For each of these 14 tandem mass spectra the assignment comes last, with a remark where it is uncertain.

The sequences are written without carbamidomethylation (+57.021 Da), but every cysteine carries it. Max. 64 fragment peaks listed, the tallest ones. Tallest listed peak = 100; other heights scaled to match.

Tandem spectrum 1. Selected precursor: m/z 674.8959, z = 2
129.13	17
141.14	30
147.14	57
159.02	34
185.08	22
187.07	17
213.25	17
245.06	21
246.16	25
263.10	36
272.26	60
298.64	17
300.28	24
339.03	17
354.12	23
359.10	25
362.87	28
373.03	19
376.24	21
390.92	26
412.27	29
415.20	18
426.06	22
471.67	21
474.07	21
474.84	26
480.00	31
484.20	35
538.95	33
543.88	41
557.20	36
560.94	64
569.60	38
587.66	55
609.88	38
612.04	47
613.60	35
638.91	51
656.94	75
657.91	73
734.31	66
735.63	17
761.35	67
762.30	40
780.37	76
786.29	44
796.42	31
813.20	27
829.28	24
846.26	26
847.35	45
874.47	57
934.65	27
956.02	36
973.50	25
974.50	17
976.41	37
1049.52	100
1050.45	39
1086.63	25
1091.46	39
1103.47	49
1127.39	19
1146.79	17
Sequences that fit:
1. AGKTGQ[+0.9840]AFTLLLK | 60%
2. ALSFTGSALAALVK | 15%
Identified fragments for the first candidate: 734.31 y(6)+ | 147.14 y(1)+ | 976.41 b(10)+ | 934.65 y(8)+ | 846.26 b(9)-NH3+ | 973.50 y(9)-H2O+ | 373.03 y(3)+ | 415.20 b(5)+ | 129.13 b(2)+ | 974.50 y(9)-H2O+ M+1

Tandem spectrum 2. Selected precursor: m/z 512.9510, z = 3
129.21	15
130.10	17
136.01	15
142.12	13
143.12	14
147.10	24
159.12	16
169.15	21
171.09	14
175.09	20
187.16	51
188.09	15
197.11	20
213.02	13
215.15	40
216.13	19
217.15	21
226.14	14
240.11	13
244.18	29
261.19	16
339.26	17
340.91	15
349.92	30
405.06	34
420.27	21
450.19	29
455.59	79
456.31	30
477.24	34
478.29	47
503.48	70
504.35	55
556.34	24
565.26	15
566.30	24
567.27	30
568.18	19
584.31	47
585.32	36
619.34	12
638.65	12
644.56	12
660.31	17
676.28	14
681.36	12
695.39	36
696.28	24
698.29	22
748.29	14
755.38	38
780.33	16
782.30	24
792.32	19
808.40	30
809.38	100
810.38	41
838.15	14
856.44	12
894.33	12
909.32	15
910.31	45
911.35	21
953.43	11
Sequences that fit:
1. KIENVPTGPN[+0.9840]NKPK | 40%
2. KIENVPTGPNN[+0.9840]KPK | 40%
Identified fragments for the first candidate: 584.31 b(5)+ | 755.38 y(7)+ | 477.24 y(9)++ | 567.27 b(5)-NH3+ | 349.92 y(6)++ | 244.18 y(2)+ | 147.10 y(1)+ | 556.34 a(5)+ | 566.30 b(5)-H2O+ | 698.29 y(6)+ | 130.10 y(1)-NH3+ | 226.14 y(2)-H2O+ | 856.44 y(8)+ | 681.36 b(6)+ | 953.43 y(9)+

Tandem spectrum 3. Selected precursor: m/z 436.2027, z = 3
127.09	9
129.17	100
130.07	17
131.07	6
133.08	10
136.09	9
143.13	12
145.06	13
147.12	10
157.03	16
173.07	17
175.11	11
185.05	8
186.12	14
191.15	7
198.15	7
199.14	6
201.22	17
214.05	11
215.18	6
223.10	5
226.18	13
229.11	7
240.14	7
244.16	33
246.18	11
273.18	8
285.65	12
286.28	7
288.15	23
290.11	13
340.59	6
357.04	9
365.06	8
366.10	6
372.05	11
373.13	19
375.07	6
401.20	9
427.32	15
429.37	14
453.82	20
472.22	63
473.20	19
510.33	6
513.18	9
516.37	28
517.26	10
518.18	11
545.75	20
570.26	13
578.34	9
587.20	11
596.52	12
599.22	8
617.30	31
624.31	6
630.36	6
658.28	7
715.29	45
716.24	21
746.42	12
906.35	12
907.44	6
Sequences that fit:
1. ASGGQDGAASSAGAAK as its M+1 isotope | 55%
2. M[+15.9949]AAGSSGAPWMPK | 15%
Identified fragments for the first candidate: 129.17 y(1)-H2O+ | 715.29 b(9)+ | 617.30 y(15)++ | 516.37 b(6)+ | 716.24 b(9)+ M+1 | 545.75 y(13)++ | 201.22 y(2)-NH3+ or b(5)++ | 145.06 y(3)++ | 147.12 y(1)+ | 401.20 b(5)+ | 273.18 b(4)+ | 198.15 b(3)-H2O+

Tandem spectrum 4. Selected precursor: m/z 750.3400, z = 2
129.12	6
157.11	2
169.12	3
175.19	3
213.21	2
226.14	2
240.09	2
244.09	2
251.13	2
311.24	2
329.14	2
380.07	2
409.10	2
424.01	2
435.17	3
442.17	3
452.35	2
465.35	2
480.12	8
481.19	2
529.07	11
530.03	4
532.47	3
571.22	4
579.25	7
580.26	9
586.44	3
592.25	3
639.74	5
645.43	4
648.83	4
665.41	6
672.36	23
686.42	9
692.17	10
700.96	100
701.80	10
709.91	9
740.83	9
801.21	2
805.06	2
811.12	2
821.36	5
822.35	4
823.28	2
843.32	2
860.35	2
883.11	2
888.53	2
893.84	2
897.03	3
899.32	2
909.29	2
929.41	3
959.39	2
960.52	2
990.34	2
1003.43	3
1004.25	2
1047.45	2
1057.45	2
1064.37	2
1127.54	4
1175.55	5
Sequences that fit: unknown

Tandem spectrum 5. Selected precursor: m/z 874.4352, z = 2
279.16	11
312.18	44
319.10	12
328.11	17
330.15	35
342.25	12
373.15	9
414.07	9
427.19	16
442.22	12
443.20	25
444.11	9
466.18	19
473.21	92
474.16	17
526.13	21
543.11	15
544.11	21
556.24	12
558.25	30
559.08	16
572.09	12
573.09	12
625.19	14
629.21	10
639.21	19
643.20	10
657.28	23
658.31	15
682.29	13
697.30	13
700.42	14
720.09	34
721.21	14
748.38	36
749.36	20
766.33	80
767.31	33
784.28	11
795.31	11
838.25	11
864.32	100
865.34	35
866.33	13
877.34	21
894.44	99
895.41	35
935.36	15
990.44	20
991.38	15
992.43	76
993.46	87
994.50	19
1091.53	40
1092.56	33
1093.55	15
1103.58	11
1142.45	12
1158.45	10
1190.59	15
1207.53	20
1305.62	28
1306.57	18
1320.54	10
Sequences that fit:
1. DTIIDVVGAPLT[+79.9663]PNSR | 90%
Modified residues: phosphorylation on T12
Molecular formula: C72H123N20O28P
Bond coverage: 8 of 15
Residues whose order the peaks leave open: D1-I3, P10-T12, P13-R16
Identified fragments: 864.32 y(7)+ | 894.44 y(9)-H3PO4+ | 473.21 y(4)+ | 993.46 y(10)-H3PO4+ | 766.33 y(14)++ or y(7)-H3PO4+ | 992.43 y(9)+ | 312.18 b(3)-H2O+ | 1091.53 y(10)+ | 895.41 y(9)-H3PO4+ M+1 | 330.15 b(3)+ | 558.25 b(5)+ | 1305.62 y(12)+ | 443.20 b(4)+ | 657.28 b(6)+ | 1207.53 y(12)-H3PO4+ | 994.50 y(10)-H3PO4+ M+1 | 639.21 b(6)-H2O+ | 1306.57 y(12)+ M+1 | 474.16 y(4)+ M+1 | 1190.59 y(11)+ | 935.36 y(8)+ | 556.24 y(5)-H3PO4+ | 795.31 b(8)-H2O+ | 444.11 b(4)+ M+1

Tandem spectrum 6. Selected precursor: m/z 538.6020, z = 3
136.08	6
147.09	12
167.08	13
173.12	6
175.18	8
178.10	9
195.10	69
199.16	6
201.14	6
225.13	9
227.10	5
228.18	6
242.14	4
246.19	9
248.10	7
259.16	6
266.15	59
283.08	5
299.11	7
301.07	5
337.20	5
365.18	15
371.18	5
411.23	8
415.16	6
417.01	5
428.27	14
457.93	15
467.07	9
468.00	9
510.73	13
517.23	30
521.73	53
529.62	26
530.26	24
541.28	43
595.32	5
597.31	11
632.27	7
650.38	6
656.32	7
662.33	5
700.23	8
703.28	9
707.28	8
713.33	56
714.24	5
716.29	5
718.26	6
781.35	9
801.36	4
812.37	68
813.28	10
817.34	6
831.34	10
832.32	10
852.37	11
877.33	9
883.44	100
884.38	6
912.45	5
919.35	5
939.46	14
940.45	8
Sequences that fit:
1. IKEEPPSEADPCIK as its M+1 isotope | 90%
Modified residues: only the fixed ones
Molecular formula: C69H113N17O25S
Bond coverage: 8 of 13
Residues whose order the peaks leave open: I1-E3, E4-P5, P11-I13
Identified fragments: 517.23 y(4)+ | 147.09 y(1)+ | 597.31 b(5)+ | 703.28 y(6)+ | 781.35 b(7)+ | 225.13 b(2)-NH3+ | 632.27 y(5)+ | 299.11 b(5)++ | 259.16 y(4)++ | 919.35 y(8)+ | 371.18 b(3)+

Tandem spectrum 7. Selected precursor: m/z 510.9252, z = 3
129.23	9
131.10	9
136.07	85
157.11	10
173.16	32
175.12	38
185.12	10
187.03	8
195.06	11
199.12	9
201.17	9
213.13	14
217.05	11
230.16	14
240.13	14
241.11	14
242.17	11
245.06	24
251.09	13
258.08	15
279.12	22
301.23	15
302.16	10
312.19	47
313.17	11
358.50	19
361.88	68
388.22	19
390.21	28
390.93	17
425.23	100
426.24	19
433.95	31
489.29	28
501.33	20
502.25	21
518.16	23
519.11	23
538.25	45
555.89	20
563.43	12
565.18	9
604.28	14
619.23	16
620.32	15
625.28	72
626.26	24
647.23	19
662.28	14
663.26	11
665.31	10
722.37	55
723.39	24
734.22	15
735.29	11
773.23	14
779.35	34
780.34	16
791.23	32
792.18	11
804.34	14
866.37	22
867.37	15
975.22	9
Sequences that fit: unidentified

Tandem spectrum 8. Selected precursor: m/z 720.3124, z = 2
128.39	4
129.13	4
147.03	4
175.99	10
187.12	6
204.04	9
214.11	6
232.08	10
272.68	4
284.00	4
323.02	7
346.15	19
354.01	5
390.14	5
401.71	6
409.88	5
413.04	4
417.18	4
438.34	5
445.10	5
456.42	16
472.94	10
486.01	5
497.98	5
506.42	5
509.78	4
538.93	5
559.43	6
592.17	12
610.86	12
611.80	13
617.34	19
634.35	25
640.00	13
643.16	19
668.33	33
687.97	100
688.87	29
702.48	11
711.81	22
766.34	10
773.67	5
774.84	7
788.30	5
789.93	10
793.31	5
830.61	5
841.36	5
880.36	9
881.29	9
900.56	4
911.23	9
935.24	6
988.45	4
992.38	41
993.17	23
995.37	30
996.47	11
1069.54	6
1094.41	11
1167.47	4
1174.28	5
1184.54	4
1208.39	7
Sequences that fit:
1. CANVNN[+0.9840]SSTTSQR | 55%
2. CANVN[+0.9840]NSSTTSQR | 40%
Identified fragments for the first candidate: 995.37 y(9)+ | 346.15 b(3)+ | 592.17 y(5)+ | 1094.41 y(10)+ | 996.47 y(9)+ M+1 | 232.08 b(2)+ | 766.34 y(7)+ | 204.04 a(2)+ | 1208.39 y(11)+ | 214.11 b(2)-H2O+ | 390.14 y(3)+ | 445.10 b(4)+ | 417.18 a(4)+

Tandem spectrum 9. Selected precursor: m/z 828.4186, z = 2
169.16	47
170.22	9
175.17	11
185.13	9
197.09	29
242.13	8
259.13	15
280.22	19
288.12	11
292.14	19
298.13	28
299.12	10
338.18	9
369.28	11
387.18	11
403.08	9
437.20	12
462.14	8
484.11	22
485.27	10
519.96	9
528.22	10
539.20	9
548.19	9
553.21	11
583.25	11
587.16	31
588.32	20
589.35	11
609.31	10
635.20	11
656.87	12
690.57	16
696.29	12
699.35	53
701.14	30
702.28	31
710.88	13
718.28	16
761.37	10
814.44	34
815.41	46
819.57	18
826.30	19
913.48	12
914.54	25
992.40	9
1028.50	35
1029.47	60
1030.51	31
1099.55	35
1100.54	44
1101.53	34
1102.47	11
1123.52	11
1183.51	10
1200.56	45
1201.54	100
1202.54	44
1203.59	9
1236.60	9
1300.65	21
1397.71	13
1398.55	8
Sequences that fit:
1. EEPVTADVIN[+0.9840]PMALR | 85%
Modified residues: deamidation on N10
Molecular formula: C71H118N18O25S
Bond coverage: 11 of 14
Residues whose order the peaks leave open: P11-A13
Identified fragments: 1201.54 y(11)+ | 1029.47 y(9)+ | 699.35 y(13)++ | 815.41 y(7)+ | 1100.54 y(10)+ | 1202.54 y(11)+ M+1 | 1101.53 y(10)+ M+1 | 702.28 y(6)+ | 587.16 y(5)+ | 1030.51 y(9)+ M+1 | 914.54 y(8)+ | 1300.65 y(12)+ | 819.57 parent-H2O++ | 259.13 b(2)+ | 1397.71 y(13)+ | 437.20 b(4)-H2O+ | 175.17 y(1)+ | 288.12 y(2)+ | 609.31 b(6)-H2O+ | 528.22 a(5)+ | 338.18 b(3)-H2O+ | 1398.55 y(13)+ M+1

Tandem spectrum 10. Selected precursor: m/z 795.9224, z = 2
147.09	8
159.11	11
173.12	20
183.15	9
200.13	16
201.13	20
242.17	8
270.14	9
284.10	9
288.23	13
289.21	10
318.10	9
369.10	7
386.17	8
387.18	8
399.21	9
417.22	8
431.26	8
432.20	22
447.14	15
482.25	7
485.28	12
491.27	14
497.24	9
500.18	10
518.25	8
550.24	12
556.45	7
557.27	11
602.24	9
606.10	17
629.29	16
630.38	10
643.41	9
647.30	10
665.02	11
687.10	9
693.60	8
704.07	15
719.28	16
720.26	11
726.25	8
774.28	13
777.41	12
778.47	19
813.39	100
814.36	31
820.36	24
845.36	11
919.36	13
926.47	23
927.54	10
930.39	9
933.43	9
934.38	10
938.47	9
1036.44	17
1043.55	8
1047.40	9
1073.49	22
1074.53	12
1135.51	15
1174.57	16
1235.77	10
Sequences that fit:
1. SLSETFLPNGIN[+0.9840]GIK | 65%
2. SLSETFLPN[+0.9840]GINGIK | 15%
Identified fragments for the first candidate: 813.39 y(8)+ | 814.36 y(8)+ M+1 | 926.47 y(9)+ | 432.20 y(4)+ | 1073.49 y(10)+ | 173.12 a(2)+ | 201.13 b(2)+ | 778.47 b(7)+ | 1174.57 y(11)+ | 288.23 b(3)+ | 1074.53 y(10)+ M+1 | 927.54 y(9)+ M+1 | 647.30 b(6)-H2O+ | 500.18 b(5)-H2O+ | 602.24 y(6)+ | 270.14 b(3)-H2O+ | 399.21 b(4)-H2O+ | 183.15 b(2)-H2O+ | 242.17 y(2)-H2O+ | 417.22 b(4)+ | 147.09 y(1)+ | 518.25 b(5)+

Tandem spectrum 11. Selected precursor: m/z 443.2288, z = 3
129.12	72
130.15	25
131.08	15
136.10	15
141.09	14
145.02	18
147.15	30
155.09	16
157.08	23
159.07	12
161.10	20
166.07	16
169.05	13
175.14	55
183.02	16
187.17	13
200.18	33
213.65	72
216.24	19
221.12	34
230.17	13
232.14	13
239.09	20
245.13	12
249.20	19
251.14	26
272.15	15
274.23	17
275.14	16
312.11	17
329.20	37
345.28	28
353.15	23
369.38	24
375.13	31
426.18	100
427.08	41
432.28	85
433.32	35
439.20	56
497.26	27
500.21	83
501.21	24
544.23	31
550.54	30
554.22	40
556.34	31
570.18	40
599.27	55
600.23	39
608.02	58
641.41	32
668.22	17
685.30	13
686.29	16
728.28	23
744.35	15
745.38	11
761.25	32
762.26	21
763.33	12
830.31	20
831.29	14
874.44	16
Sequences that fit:
1. RSQ[+0.9840]AGVSSGAPPGR | 90%
Modified residues: deamidation on Q3
Molecular formula: C53H90N20O20
Bond coverage: 10 of 13
Residues whose order the peaks leave open: R1-Q3, A4-G5
Identified fragments: 426.18 y(4)+ | 500.21 b(11)++ | 129.12 a(1)+ | 175.14 y(1)+ | 554.22 y(6)+ | 329.20 y(3)+ | 641.41 y(7)+ | 497.26 y(5)+ | 251.14 b(5)++ | 157.08 y(1)-H2O+ | 728.28 y(8)+ | 249.20 y(5)++ | 312.11 y(3)-NH3+ or y(7)-H2O++ | 187.17 b(3)++ | 232.14 y(2)+

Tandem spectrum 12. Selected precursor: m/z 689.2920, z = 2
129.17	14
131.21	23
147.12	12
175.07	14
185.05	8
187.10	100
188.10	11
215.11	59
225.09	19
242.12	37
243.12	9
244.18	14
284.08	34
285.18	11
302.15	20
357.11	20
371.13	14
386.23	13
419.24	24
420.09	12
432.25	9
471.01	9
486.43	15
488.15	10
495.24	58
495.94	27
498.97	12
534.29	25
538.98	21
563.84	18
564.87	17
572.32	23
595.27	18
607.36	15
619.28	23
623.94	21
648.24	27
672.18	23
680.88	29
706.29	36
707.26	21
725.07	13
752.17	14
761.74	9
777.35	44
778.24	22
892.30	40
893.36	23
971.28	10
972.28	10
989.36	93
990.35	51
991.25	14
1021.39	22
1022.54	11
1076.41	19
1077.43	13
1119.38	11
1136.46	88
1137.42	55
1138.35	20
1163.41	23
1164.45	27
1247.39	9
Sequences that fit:
1. DVSSPDENN[+0.9840]GQSK | 95%
Modified residues: deamidation on N9
Molecular formula: C53H84N16O27
Bond coverage: 9 of 12
Residues whose order the peaks leave open: D1-V2, G10-S12
Identified fragments: 187.10 a(2)+ | 989.36 y(9)+ | 215.11 b(2)+ | 495.24 y(9)++ | 990.35 y(9)+ M+1 | 777.35 y(7)+ | 892.30 y(8)+ | 284.08 b(3)-H2O+ | 648.24 y(6)+ | 534.29 y(5)+ | 419.24 y(4)+ | 1163.41 y(11)+ | 893.36 y(8)+ M+1 | 778.24 y(7)+ M+1 | 538.98 y(10)++ | 302.15 b(3)+ | 1076.41 y(10)+ | 371.13 b(4)-H2O+ | 129.17 y(1)-H2O+ | 1077.43 y(10)+ M+1 | 147.12 y(1)+

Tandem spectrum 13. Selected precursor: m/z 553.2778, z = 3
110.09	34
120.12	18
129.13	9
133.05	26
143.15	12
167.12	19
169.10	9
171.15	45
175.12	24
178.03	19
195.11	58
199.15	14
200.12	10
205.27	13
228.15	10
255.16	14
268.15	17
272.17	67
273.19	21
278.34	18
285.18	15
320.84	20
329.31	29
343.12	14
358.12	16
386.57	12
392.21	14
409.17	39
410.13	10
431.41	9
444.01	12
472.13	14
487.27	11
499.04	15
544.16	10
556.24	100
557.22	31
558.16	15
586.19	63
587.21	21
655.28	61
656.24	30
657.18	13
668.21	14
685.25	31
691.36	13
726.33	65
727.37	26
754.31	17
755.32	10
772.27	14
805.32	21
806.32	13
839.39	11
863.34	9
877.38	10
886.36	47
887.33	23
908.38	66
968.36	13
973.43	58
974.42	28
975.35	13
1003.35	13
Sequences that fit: unknown

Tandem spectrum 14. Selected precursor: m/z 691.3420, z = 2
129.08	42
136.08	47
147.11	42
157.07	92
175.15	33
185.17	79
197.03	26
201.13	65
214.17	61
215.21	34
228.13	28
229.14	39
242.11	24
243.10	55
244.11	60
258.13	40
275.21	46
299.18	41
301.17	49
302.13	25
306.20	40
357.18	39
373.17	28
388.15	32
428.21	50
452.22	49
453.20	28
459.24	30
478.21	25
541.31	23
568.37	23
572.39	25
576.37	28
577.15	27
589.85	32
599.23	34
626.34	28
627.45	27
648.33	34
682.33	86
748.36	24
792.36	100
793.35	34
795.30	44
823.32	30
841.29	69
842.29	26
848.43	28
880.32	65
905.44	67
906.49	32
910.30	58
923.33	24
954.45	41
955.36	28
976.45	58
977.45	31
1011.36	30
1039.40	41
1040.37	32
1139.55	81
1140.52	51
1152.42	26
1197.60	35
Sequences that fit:
1. Q[+0.9840]LYALVCETQR | 95%
Modified residues: deamidation on Q1
Molecular formula: C59H96N16O20S
Bond coverage: 5 of 10
Residues whose order the peaks leave open: Q1-L2, V6-Q10
Identified fragments: 792.36 y(6)+ | 157.07 y(1)-H2O+ | 682.33 parent-H2O++ | 1139.55 y(9)+ | 905.44 y(7)+ | 976.45 y(8)+ | 243.10 b(2)+ | 1140.52 y(9)+ M+1 | 136.08 Y immonium | 793.35 y(6)+ M+1 | 175.15 y(1)+ | 906.49 y(7)+ M+1 | 388.15 b(3)-H2O+ | 977.45 y(8)+ M+1 | 459.24 b(4)-H2O+ | 572.39 b(5)-H2O+

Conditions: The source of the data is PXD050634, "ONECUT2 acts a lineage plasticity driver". Species of origin: Homo sapiens. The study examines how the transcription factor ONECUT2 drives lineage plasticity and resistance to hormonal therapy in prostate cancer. Digestion was done with trypsin. Instrument: Orbitrap Fusion Lumos. Fragment m/z values are accurate only to about 0.5.